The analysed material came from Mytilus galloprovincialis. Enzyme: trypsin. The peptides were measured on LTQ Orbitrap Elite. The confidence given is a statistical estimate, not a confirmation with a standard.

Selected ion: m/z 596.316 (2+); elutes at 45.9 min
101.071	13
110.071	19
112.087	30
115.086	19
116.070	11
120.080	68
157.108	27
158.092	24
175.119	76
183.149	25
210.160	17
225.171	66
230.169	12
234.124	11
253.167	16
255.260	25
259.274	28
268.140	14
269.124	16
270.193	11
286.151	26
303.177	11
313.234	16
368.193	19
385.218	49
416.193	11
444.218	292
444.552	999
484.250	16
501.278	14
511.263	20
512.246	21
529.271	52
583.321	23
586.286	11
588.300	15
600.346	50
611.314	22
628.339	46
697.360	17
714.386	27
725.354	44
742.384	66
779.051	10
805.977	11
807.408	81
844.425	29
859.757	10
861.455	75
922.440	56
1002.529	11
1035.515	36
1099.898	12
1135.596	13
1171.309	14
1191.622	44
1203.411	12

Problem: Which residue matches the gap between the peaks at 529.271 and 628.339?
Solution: The gap is 99.068, which matches valine (V), residue mass 99.068.

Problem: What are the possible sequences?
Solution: RLDGSVNFQR (fairly confident, 85%); or RIDGSVNFQR (doubtful, 15%)
Mass alone cannot separate the I and L versions.

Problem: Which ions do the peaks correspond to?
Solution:
101.071 → immonium Q
112.087 → immonium R-NH3
120.080 → immonium F
157.108 → y1-H2O+
158.092 → y1-NH3+
175.119 → y1+
253.167 → b2-NH3+
270.193 → b2+
286.151 → y2-NH3+
303.177 → y2+
368.193 → b3-NH3+
385.218 → b3+
501.278 → a5+
511.263 → b5-H2O+
512.246 → b5-NH3+
529.271 → b5+
600.346 → a6+
611.314 → b6-NH3+
628.339 → b6+
714.386 → a7+
725.354 → b7-NH3+
742.384 → b7+
807.408 → y7+
922.440 → y8+
1035.515 → y9+
1191.622 → precursor+